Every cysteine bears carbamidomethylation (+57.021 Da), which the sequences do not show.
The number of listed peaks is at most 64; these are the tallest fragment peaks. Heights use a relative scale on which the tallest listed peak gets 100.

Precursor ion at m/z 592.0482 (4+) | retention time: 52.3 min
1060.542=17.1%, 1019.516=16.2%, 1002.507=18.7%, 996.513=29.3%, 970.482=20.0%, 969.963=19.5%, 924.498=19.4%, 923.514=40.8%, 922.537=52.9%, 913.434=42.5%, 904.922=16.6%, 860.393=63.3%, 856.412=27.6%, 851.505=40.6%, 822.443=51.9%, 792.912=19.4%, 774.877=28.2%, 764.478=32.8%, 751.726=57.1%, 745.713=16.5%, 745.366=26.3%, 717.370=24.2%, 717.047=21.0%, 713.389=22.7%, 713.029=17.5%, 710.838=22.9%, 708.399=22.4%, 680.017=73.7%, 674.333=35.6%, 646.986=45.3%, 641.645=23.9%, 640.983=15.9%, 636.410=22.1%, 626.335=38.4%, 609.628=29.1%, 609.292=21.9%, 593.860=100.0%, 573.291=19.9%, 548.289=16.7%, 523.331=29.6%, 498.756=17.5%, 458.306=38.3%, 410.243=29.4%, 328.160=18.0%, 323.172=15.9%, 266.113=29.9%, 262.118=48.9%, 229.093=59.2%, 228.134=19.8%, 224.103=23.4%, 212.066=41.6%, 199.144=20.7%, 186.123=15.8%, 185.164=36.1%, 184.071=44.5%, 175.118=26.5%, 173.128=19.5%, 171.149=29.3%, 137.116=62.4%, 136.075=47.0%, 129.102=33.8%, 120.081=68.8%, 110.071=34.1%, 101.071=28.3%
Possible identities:
- NNVVINYKDMNHTNSYGIIR | 99%
Molecular formula: C102H161N31O32S | Calculated monoisotopic mass: 2364.1645 Da | Precursor error: -0.3 ppm | Matched intensity: 35% | Backbone bonds with an ion: 12 of 19 | Organism: Homo sapiens | Measured neutral mass: 2364.164 Da
Assignments: 110.071 H immonium; 136.075 Y immonium; 175.118 y1; 212.066 b2-NH3; 229.093 b2; 328.160 b3; 458.306 y4; 609.292 y15 3+; 609.628 y15 3+ isotope; 646.986 y16 3+; 680.017 y17 3+; 708.399 y6; 710.838 y12 2+; 713.029 y18 3+; 774.877 y13 2+; 822.443 y7; 856.412 y14 2+; 904.922 y15-NH3 2+; 913.434 y15 2+; 969.963 y16 2+; 1019.516 y17 2+; 1060.542 b9

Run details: Species sampled: Homo sapiens. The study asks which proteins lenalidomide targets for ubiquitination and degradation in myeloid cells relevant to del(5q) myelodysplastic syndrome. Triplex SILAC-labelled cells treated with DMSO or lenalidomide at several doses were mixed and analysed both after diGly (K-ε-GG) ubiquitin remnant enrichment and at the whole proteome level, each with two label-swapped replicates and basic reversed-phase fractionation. Recorded for this sample: extract: whole proteome; method: triplex SILAC (light/medium/heavy), basic reversed-phase fractionation, Q Exactive; silac mix: light lenalidomide 1 uM, medium lenalidomide 10 uM, heavy DMSO; fraction: 11. Proteins were proteolysed with trypsin. Fragmentation was done with HCD.